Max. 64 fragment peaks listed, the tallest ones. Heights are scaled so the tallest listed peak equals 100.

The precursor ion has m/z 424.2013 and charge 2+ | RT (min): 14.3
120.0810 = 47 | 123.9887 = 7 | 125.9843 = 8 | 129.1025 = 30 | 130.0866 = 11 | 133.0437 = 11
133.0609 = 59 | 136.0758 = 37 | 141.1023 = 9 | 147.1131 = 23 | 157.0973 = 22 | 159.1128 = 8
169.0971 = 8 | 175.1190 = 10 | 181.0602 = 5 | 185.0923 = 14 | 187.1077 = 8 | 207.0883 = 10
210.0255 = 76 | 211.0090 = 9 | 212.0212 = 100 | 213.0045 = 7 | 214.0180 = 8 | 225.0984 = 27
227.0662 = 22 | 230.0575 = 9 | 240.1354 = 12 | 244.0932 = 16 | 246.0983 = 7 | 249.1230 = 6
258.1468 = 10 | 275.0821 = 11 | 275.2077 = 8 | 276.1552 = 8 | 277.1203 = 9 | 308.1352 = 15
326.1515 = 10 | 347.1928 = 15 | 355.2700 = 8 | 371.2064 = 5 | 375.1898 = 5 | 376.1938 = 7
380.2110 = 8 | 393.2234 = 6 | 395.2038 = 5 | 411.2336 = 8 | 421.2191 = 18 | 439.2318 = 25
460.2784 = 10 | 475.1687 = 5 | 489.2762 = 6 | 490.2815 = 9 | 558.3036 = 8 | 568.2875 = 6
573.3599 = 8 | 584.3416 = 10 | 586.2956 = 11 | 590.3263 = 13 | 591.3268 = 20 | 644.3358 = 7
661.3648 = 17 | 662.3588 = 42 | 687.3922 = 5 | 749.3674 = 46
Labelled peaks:
m/z 133.0609: y1
m/z 225.0984: b2
m/z 326.1515: b3
m/z 439.2318: b4
m/z 586.2956: b5
m/z 244.0932: y2-18
m/z 207.0883: b2-18
m/z 308.1352: b3-18
m/z 421.2191: b4-18
m/z 568.2875: b5-18
m/z 411.2336: a4
m/z 558.3036: a5
m/z 120.0810: imm(F)
Potential peptides:
#1 HSTIFEN [fairly high]
Modifications: none
Precursor error: +1.0 ppm
Backbone bonds with an ion: 5 of 6
Observed mass: 846.388 Da
Termini: one end was not made by the enzyme

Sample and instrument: This one is from Homo sapiens. The sample: material: serum; clinical group: HLA-conferred type 1 diabetes risk; time: time of delivery. The sample was digested using trypsin. Tandem mass spectra were obtained on Q Exactive HF by means of HCD fragmentation.